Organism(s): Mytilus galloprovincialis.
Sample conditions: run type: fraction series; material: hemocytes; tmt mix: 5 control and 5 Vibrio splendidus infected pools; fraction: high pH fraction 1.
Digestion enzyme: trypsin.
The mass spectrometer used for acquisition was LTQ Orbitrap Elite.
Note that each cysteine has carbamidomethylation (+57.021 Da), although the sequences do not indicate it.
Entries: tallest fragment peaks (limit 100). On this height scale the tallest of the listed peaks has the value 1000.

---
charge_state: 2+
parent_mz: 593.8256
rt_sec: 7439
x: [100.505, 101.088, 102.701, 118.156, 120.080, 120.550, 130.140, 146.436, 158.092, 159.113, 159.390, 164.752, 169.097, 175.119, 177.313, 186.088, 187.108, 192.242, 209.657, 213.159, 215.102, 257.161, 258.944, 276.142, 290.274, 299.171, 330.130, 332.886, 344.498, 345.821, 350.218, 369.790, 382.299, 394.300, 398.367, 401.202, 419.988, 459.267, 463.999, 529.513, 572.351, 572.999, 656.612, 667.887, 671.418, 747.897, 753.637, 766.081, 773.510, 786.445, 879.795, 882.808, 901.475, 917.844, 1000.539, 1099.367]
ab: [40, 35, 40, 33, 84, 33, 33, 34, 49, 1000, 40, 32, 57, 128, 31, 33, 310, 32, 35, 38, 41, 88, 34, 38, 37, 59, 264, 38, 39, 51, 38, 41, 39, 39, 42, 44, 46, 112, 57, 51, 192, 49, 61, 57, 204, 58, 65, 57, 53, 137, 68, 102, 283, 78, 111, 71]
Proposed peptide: SVVDDVIANVR
Assignment confidence: secure
Modified residues: none | Formula: C50H87N15O18 | Share of listed intensity explained: 63% | Bonds covered: 7 of 10 | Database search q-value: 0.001 | From protein: Transcription initiation factor TFIIA large subunit (MGAL_10B088041, A0A8B6E205) | Position in protein: 13-23 | Taxon: Mytilus galloprovincialis | Order not fixed by the main ion series: S1-V2, A8-V10
Peak labels:
- y1-NH3+, 158.092
- a2+, 159.113
- b2-H2O+, 169.097
- y1+, 175.119
- int AN, 186.088
- b2+, 187.108
- int VI, 213.159
- int VD, 215.102
- y2-NH3+, 257.161
- int IAN, 299.171
- int VDD, 330.130
- b4+, 401.202
- y4+, 459.267
- y5+, 572.351
- y6+, 671.418
- y7+, 786.445
- y8+, 901.475
- y9+, 1000.539